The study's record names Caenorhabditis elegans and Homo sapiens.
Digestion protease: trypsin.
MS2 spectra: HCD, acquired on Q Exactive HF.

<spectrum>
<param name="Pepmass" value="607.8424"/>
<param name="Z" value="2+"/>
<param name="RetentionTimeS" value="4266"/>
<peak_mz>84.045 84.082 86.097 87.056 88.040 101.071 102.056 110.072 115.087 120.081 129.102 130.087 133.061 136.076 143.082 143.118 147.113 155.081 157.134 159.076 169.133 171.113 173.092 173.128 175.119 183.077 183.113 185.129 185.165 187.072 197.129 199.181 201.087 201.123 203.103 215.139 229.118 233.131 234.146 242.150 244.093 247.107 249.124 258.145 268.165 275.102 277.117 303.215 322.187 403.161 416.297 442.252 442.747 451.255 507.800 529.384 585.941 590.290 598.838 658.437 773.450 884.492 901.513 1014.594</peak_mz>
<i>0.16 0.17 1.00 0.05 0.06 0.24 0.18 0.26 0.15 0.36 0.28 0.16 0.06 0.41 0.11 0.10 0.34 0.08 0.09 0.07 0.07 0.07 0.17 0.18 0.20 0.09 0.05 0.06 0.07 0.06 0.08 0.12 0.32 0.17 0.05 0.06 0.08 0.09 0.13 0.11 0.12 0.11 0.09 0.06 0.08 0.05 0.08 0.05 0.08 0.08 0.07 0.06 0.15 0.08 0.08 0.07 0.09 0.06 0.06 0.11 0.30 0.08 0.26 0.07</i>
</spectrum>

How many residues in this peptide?
10 amino acid residues.

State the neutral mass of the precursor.
1213.670 Da, obtained as 2 × (m/z − 1.00728).

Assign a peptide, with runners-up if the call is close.
EAIQDEILRK
Reliability: 99%

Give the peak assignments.
84.045: immonium E-H2O; 84.082: immonium K-NH3; 86.097: immonium L/I; 88.040: immonium D; 101.071: immonium Q; 102.056: a1; 129.102: y1-H2O; 130.087: y1-NH3; 147.113: y1; 157.134: AI-CO internal; 173.092: a2; 183.077: b2-H2O; 185.129: AI internal; 201.087: b2; 242.150: IQ internal; 244.093: QD internal; 303.215: y2; 416.297: y3; 442.252: y7-H2O 2+; 442.747: y7-NH3 2+; 451.255: y7 2+; 507.800: y8 2+; 529.384: y4; 598.838: parent-H2O 2+; 773.450: y6; 884.492: y7-NH3; 901.513: y7; 1014.594: y8

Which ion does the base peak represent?
The peak at m/z 86.097 comes from immonium L/I, that is, the immonium ion of leucine or isoleucine.

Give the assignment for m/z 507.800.
m/z 507.800 is labelled y8 2+, which refers to the last 8 residues (IQDEILRK), charge 2+.

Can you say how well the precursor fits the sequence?
Calculation gives m/z 607.8406, hence an error of +3.0 ppm.